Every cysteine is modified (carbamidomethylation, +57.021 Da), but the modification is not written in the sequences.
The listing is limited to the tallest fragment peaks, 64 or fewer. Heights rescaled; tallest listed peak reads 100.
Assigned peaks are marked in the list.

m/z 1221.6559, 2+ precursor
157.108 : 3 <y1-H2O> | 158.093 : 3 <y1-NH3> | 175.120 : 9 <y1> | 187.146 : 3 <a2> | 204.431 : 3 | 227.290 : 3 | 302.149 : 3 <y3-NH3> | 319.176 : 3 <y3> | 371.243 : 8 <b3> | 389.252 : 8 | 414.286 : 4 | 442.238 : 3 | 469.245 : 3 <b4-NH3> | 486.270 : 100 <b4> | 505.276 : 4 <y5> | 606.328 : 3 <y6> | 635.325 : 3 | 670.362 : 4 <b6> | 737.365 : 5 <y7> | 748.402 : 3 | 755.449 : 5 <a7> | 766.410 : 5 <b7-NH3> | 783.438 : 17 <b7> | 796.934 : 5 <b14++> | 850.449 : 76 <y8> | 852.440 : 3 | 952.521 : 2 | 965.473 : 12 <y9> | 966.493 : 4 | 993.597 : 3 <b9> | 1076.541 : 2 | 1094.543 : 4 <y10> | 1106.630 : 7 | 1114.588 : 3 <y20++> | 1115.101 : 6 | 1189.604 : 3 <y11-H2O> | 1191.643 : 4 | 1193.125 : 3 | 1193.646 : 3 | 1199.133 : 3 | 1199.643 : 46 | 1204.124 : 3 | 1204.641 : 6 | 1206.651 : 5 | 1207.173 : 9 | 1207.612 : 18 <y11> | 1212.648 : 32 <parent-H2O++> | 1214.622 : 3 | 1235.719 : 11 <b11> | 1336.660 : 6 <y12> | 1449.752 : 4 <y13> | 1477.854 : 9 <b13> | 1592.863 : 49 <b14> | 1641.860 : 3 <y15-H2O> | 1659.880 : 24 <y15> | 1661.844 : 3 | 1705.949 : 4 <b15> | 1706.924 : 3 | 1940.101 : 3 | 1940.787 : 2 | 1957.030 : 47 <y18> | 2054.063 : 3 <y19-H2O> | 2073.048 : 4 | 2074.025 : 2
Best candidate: TLRDPSLPLLELQ[Deamidated]DIMTSVSGR
Reliability: 0.98
Could also be: none
PTMs: deamidation on Q13
Calculated mass: 2441.2836 Da
Precursor error: +5.6 ppm
Intensity explained: 76%
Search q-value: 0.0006
Protein match: Acetyl-CoA carboxylase 1 (ACACA, Q13085)
Organism: Homo sapiens
Residues the ladder does not order: T1-L2, P5-S6, P8-L9, S18-V19, S20-G21

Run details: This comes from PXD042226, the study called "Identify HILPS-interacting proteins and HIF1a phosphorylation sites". The sample material stems from Homo sapiens. Sample details: material: RNA pull-down eluate; treatment: bait: biotinylated antisense HILPS RNA (control). Digest: trypsin. Mass spectrometer Q Exactive, fragmentation HCD.